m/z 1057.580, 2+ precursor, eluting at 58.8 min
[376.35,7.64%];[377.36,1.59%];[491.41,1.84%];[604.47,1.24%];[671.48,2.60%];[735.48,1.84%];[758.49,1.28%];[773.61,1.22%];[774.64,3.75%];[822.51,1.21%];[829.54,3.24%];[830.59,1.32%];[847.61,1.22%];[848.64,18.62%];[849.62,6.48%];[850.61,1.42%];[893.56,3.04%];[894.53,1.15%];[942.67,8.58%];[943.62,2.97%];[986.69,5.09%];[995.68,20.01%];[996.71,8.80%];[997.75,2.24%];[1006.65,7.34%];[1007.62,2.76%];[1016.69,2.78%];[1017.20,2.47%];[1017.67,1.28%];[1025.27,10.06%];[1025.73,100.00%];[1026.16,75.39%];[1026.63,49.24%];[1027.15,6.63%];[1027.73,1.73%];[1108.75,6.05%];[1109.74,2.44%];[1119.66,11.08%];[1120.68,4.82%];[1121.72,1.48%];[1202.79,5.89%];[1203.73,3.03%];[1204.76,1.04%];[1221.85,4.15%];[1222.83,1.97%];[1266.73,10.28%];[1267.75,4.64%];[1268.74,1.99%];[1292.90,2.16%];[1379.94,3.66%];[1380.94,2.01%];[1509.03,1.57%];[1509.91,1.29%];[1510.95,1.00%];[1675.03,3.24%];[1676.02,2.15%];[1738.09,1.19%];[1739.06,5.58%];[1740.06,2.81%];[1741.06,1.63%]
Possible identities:
* (+229.16)-M(+15.99)TQESALIFPFLN(+0.98)K(+229.16): confident
Molecular formula: C92[13C]8H158N18[15N]2O27S
Cleavages seen: 9 of 13
Source protein: Cell adhesion molecule 3 (Cadm3, Q99N28)
Position in protein: 276-289
Protein's organism: Mus musculus
Order taken from the database: M1-E4, P10-F11
Fragment ions: 376.35 [y(1)]; 491.41 [y(2)]; 604.47 [y(3)]; 848.64 [y(5)]; 995.68 [y(6)]; 1108.75 [y(7)]; 1221.85 [y(8)]; 1292.90 [y(9)]; 1379.94 [y(10)]; 735.48 [b(4)]; 822.51 [b(5)]; 893.56 [b(6)]; 1006.65 [b(7)]; 1119.66 [b(8)]; 1266.73 [b(9)]; 1739.06 [b(13)]; 849.62 [y(5) 13C]; 894.53 [b(6) 13C]; 996.71 [y(6) 13C]; 1007.62 [b(7) 13C]; 1109.74 [y(7) 13C]; 1120.68 [b(8) 13C]; 1222.83 [y(8) 13C]; 1267.75 [b(9) 13C]; 1380.94 [y(10) 13C]; 1740.06 [b(13) 13C]

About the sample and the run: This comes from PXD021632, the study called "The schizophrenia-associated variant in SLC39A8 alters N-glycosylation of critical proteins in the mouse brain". The sample derives from Mus musculus. Sample details: material: cerebral cortex; time: adult; extract: N-glycopeptides (HILIC and multi-lectin enrichment, PNGase F deglycosylated); fraction: 13. The protein sample was treated with trypsin for digestion. Instrument and fragmentation method: Orbitrap Fusion Lumos, CID. The fragment scans are low resolution (about ±0.5 m/z).